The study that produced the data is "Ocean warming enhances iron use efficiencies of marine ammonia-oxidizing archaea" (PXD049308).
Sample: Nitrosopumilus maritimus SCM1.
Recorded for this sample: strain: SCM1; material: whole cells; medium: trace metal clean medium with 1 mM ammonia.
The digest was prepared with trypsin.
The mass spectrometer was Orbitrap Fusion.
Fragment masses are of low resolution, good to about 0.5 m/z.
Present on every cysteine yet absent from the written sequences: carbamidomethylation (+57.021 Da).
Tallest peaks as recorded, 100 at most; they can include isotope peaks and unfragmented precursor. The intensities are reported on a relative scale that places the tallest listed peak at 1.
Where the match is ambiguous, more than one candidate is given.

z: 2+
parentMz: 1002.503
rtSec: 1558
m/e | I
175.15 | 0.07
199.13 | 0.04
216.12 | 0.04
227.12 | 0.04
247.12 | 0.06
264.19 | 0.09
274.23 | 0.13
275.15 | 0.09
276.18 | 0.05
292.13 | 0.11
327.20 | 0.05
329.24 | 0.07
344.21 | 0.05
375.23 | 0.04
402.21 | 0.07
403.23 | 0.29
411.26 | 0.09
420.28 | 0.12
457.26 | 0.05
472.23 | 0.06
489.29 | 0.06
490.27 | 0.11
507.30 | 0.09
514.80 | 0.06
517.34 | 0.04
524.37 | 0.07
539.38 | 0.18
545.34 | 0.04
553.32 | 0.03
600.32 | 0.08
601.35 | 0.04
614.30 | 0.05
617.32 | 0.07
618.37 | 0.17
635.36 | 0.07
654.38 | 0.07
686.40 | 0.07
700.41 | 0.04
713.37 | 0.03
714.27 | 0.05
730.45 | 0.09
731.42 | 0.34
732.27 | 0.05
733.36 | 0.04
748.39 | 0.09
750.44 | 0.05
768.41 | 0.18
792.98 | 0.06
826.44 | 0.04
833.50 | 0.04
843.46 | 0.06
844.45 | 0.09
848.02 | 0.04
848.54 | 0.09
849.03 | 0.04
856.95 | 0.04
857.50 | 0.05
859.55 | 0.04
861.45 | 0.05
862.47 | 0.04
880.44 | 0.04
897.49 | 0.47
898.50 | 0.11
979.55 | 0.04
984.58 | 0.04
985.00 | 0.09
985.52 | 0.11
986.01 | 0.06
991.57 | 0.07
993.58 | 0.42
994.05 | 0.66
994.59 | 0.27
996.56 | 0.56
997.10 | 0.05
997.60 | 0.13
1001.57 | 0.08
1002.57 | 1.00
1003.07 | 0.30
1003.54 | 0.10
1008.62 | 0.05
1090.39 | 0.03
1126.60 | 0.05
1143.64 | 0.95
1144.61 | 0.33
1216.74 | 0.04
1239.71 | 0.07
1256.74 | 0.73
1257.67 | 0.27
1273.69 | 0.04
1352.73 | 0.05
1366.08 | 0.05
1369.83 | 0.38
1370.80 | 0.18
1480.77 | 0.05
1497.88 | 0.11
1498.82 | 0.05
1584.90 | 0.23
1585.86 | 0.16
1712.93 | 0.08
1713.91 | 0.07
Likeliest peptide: QYQSQLLFVENDQHVR - 99%
Modifications: none; Formula: C88H134N26O28; Theoretical neutral mass: 2002.9861 Da; Bond coverage: 13 of 15; Neutral mass: 2002.991 Da
Assigned peaks: 175.15 y1+ +R, 411.26 y3+ +HV, 539.38 y4+ +Q, 654.38 y5+ +D, 768.41 y6+ +N, 897.49 y7+ +E, 996.56 y8+ +V, 1143.64 y9+ +F, 1256.74 y10+ +L, 1369.83 y11+ +L, 1497.88 y12+ +Q, 1584.90 y13+ +S, 792.98 y13++, 1712.93 y14+ +Q, 292.13 b2+ +QY, 420.28 b3+ +Q, 507.30 b4+ +S, 635.36 b5+ +Q, 748.39 b6+ +L, 861.45 b7+ +L, 1008.62 b8+ +F, 750.44 y6-H2O+, 880.44 y7-NH3+, 979.55 y8-NH3+, 1126.60 y9-NH3+, 1239.71 y10-NH3+, 1352.73 y11-NH3+, 1480.77 y12-NH3+, 402.21 b3-H2O+, 403.23 b3-NH3+, 489.29 b4-H2O+, 490.27 b4-NH3+, 617.32 b5-H2O+, 618.37 b5-NH3+, 730.45 b6-H2O+, 731.42 b6-NH3+, 843.46 b7-H2O+, 844.45 b7-NH3+, 991.57 b8-NH3+, 264.19 a2+, 833.50 a7+, 274.23 y2+ or b2-H2O+, 993.58 p-H2O++, 732.27 b6-NH3+ isotope, 898.50 y7+ isotope, 1144.61 y9+ isotope, 1257.67 y10+ isotope, 1370.80 y11+ isotope, 1498.82 y12+ isotope, 1585.86 y13+ isotope